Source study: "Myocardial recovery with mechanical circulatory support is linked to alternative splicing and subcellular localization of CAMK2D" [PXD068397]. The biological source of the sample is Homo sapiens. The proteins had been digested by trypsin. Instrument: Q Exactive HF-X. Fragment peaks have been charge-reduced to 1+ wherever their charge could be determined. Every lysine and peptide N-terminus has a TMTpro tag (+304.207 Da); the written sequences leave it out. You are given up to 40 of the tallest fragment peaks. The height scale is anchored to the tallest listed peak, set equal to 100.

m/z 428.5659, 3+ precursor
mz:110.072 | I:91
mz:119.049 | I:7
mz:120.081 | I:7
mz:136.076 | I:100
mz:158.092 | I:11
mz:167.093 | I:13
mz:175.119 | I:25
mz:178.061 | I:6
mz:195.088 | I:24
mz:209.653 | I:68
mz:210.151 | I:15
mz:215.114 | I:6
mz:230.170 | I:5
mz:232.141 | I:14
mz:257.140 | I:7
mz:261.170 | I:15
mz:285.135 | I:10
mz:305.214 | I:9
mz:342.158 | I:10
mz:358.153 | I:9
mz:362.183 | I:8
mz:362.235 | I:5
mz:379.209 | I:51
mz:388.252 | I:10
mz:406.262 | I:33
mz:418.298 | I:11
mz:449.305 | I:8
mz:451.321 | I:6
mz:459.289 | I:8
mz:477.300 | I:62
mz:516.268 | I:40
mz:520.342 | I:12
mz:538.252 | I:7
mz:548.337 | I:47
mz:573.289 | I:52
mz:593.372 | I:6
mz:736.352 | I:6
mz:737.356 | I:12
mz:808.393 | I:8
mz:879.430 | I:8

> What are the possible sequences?
TAAYGHFGR
Reliability: very strong

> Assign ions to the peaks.
175.119 y1 +R; 232.141 y2 +G; 379.209 y3 +F; 516.268 y4 +H; 573.289 y5 +G; 736.352 y6 +Y; 406.262 b1 +T; 477.300 b2 +A; 548.337 b3 +A; 158.092 y1-NH3; 215.114 y2-NH3; 362.183 y3-NH3; 459.289 b2-H2O; 449.305 a2; 520.342 a3; 167.093 internal GH-CO; 195.088 internal GH; 257.140 internal HF-CO; 285.135 internal HF; 342.158 internal GHF; 358.153 internal YGH; 110.072 imm(H); 120.081 imm(F); 136.076 imm(Y); 305.214 intact tag